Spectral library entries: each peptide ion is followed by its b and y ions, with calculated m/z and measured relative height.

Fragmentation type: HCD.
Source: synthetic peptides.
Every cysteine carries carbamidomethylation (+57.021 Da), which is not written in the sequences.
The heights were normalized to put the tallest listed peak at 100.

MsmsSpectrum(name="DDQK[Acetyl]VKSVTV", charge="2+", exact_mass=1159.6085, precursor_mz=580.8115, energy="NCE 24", mz=[118.086, 219.134, 231.061, 359.120, 378.698, 405.234, 422.214, 465.785, 471.748, 522.272, 529.225, 533.329, 628.294, 632.398, 756.389, 802.503, 843.421, 930.562, 942.489, 1043.537], intensity=[16, 100, 7, 8, 1, 1, 3, 17, 5, 43, 34, 32, 29, 30, 2, 18, 12, 3, 59, 18], assignment=["y1", "y2", "b2", "b3", "b6²⁺", "y4", "b7²⁺", "y8²⁺", "b8²⁺", "b9²⁺", "b4", "y5", "b5", "y6", "b6", "y7", "b7", "y8", "b8", "b9"])

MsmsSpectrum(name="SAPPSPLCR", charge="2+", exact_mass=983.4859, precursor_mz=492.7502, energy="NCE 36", mz=[159.076, 175.119, 273.147, 316.663, 365.189, 413.716, 448.234, 545.286, 632.318, 729.371, 826.424], intensity=[5, 14, 12, 3, 31, 66, 3, 40, 30, 100, 13], assignment=["b2", "y1", "y4²⁺", "y5²⁺", "y6²⁺", "y7²⁺", "y3", "y4", "y5", "y6", "y7"])

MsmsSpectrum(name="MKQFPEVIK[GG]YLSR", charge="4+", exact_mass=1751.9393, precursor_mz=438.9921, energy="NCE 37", mz=[175.119, 260.143, 262.151, 375.235, 388.201, 390.722, 447.264, 535.270, 538.298, 761.365, 780.436, 860.433, 893.520, 992.589, 1121.631], intensity=[24, 9, 46, 52, 14, 4, 6, 16, 100, 7, 34, 4, 16, 7, 3], assignment=["y1", "b2", "y2", "y3", "b3", "y5²⁺", "y6²⁺", "b4", "y4", "b6", "y5", "b7", "y6", "y7", "y8"])

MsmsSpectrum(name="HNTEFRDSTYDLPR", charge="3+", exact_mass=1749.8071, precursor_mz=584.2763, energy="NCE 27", mz=[252.109, 385.256, 635.315, 683.787, 750.360, 807.381], intensity=[30, 50, 40, 40, 50, 100], assignment=["b2", "y3", "y10²⁺", "b11²⁺", "y12²⁺", "y13²⁺"])

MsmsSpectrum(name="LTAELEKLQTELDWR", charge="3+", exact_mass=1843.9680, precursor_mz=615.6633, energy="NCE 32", mz=[175.119, 215.139, 286.176, 361.198, 415.219, 476.225, 589.309, 594.822, 659.344, 715.886, 718.352, 780.407, 785.440, 815.925, 819.400, 866.449, 898.524, 947.458, 1060.542, 1188.637, 1317.680], intensity=[7, 32, 2, 100, 8, 8, 11, 15, 11, 20, 10, 16, 3, 42, 30, 23, 2, 28, 33, 10, 6], assignment=["y1", "b2", "b3", "y2", "b4", "y3", "y4", "y9²⁺", "y10²⁺", "y11²⁺", "y5", "y12²⁺", "b7", "y13²⁺", "y6", "y14²⁺", "b8", "y7", "y8", "y9", "y10"])

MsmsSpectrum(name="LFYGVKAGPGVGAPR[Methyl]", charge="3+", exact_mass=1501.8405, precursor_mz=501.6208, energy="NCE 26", mz=[261.160, 286.187, 414.246, 462.275, 511.809, 513.314, 540.320, 570.336, 621.851, 667.389, 695.385, 724.410, 795.447, 923.542], intensity=[15, 2, 10, 10, 4, 1, 25, 2, 100, 4, 16, 9, 8, 1], assignment=["b2", "y2", "y4", "y10²⁺", "y11²⁺", "y5", "y12²⁺", "y6", "y13²⁺", "y7", "y14²⁺", "y8", "y9", "y10"])

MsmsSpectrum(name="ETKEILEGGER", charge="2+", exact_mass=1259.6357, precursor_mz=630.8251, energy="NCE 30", mz=[175.119, 231.098, 359.193, 361.183, 418.204, 488.235, 515.780, 547.247, 566.304, 601.319, 660.331, 714.403, 773.415, 902.458, 1030.553], intensity=[11, 4, 8, 5, 44, 18, 59, 51, 33, 11, 100, 4, 86, 94, 15], assignment=["y1", "b2", "b3", "y3", "y4", "b4", "y9²⁺", "y5", "y10²⁺", "b5", "y6", "b6", "y7", "y8", "y9"])

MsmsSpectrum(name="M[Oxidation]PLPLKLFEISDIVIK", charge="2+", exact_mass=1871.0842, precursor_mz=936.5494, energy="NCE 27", mz=[147.113, 245.095, 260.197, 358.180, 359.265, 472.349, 599.849, 674.408, 700.878, 757.420, 787.492, 806.955, 809.495, 916.535, 1063.603, 1085.606, 1176.688, 1400.749, 1513.833, 1612.902], intensity=[37, 18, 100, 57, 38, 47, 18, 26, 79, 61, 29, 21, 39, 43, 94, 26, 51, 58, 24, 24], assignment=["y1", "b2", "y2", "b3", "y3", "y4", "b10²⁺", "y6", "b12²⁺", "b13²⁺", "y7", "b14²⁺", "b7", "y8", "y9", "b9", "y10", "b12", "b13", "b14"])

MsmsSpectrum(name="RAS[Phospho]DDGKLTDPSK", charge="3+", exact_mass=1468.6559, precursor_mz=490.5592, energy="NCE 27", mz=[147.113, 228.146, 234.145, 330.682, 331.198, 394.729, 405.661, 423.240, 446.225, 462.203, 480.753, 510.171, 538.267, 547.272, 570.240, 625.198, 660.356, 662.282, 682.219, 810.314], intensity=[13, 5, 8, 2, 100, 2, 2, 29, 3, 6, 14, 6, 2, 21, 68, 17, 23, 5, 6, 5], assignment=["y1", "b2", "y2", "y6²⁺", "y3", "y7²⁺", "b7²⁺", "y8²⁺", "y4", "b8²⁺", "y9²⁺", "b4", "y10²⁺", "y5", "b10²⁺", "b5", "y6", "b12²⁺", "b6", "b7"])